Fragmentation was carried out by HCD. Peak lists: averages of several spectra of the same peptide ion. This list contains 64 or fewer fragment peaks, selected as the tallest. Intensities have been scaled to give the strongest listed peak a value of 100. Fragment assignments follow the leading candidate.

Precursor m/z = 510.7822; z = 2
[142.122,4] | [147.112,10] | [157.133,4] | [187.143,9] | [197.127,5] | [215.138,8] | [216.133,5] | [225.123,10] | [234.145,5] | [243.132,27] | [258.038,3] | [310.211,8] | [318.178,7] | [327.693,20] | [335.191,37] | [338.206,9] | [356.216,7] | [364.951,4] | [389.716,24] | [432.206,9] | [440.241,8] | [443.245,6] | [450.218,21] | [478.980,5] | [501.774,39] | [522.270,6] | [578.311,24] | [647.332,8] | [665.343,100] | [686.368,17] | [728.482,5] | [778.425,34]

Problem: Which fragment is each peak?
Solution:
147.112 y1
234.145 y2
335.191 y3
450.218 y4
578.311 y5
665.343 y6
778.425 y7
389.716 y7^2
440.241 y8^2
243.132 b2
356.216 b3
443.245 b4
686.368 b6
216.133 y2-18
432.206 y4-18
647.332 y6-18
225.123 b2-18
338.206 b3-18
215.138 a2
501.774 precursor-18^2

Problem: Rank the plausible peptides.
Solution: L(+27.99)TISKDTSK - secure

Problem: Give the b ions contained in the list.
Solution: b2, b3, b4 and b6.